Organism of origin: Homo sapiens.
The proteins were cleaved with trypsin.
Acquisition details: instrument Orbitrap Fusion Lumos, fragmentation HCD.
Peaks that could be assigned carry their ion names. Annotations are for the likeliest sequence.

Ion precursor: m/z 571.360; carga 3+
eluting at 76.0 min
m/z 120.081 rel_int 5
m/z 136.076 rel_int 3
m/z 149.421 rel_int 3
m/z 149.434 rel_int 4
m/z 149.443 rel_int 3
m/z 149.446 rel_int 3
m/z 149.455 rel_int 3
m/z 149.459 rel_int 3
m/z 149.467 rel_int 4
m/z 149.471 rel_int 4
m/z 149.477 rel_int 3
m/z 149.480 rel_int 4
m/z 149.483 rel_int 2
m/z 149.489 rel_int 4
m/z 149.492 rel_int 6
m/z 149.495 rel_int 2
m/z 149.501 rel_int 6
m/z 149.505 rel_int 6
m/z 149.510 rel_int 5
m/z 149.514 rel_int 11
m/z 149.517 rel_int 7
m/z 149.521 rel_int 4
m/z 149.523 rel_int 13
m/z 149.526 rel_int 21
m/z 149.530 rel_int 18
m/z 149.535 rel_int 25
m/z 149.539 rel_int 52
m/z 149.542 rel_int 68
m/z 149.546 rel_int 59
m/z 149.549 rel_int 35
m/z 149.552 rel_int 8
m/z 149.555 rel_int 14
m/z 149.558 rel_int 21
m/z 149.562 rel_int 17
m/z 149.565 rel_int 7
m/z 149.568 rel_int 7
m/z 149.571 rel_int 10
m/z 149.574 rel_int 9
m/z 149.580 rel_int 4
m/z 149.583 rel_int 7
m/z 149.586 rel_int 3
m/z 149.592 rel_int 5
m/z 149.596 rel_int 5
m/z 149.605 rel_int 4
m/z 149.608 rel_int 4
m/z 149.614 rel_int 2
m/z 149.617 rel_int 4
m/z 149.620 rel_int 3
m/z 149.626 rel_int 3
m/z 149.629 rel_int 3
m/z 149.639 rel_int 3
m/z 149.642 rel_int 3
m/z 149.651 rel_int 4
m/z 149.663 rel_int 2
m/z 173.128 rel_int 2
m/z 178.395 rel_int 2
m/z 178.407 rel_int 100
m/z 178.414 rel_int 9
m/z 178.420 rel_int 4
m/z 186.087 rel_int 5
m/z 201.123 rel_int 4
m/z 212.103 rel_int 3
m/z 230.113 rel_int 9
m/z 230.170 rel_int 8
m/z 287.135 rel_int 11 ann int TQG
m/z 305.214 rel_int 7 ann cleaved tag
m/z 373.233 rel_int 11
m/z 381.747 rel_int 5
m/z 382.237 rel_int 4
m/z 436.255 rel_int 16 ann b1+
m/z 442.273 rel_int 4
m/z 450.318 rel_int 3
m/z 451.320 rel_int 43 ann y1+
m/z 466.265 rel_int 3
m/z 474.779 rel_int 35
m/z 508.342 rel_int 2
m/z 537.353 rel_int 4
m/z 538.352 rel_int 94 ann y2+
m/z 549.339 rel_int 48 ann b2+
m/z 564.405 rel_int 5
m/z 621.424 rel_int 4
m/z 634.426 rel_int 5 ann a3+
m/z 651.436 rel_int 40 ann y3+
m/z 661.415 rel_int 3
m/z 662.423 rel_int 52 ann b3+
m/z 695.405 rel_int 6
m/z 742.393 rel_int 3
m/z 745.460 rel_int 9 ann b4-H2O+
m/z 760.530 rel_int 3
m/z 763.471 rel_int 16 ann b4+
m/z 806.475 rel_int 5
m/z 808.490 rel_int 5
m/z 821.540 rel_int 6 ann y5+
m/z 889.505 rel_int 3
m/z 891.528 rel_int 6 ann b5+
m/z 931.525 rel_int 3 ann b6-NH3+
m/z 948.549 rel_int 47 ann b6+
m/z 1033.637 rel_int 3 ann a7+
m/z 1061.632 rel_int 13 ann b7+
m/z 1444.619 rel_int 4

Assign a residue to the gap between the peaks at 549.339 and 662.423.
Gap: 113.084 | Match: leucine or isoleucine (L/I) | Residue mass: 113.084

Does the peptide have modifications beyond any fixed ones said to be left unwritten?
Yes (a TMTpro tag on the N-terminus and a TMTpro tag on K10).

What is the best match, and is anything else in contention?
(+304.21)-MLITQGLISK(+304.21)
Match probability: 99%